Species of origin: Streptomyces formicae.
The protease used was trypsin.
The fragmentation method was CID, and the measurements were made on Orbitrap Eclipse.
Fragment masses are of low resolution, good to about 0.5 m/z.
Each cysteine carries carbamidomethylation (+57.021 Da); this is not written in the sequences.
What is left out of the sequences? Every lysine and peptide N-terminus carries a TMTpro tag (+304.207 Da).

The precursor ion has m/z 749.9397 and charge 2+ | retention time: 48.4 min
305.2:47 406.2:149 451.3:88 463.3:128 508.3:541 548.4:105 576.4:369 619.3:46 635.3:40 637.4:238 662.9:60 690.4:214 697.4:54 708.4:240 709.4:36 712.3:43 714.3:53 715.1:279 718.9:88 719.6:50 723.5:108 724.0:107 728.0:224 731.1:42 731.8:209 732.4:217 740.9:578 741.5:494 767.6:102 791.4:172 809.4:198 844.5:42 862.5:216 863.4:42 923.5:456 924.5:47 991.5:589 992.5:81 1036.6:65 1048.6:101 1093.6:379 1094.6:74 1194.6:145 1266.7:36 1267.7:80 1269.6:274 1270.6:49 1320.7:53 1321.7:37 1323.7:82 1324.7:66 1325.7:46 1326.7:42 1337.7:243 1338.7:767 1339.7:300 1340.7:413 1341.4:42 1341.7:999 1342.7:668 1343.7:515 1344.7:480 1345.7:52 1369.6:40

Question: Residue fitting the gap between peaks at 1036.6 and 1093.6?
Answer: The distance between the peaks is 57.0, which fits the residue mass of glycine (G), 57.0.

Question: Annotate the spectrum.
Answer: 451.3 (y1), 508.3 (y2), 637.4 (y3), 708.4 (y4), 809.4 (y5), 923.5 (y6), 1036.6 (y7), 1093.6 (y8), 406.2 (b1), 463.3 (b2), 576.4 (b3), 690.4 (b4), 791.4 (b5), 862.5 (b6), 991.5 (b7), 1048.6 (b8), 619.3 (y3-H2O), 844.5 (b6-H2O), 548.4 (a3), 740.9 (p-H2O²⁺), 709.4 (y4 iso1), 863.4 (b6 iso1), 924.5 (y6 iso1), 992.5 (b7 iso1), 1094.6 (y8 iso1)

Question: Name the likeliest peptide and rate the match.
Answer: TGINTAEGK
Probability correct: 0.99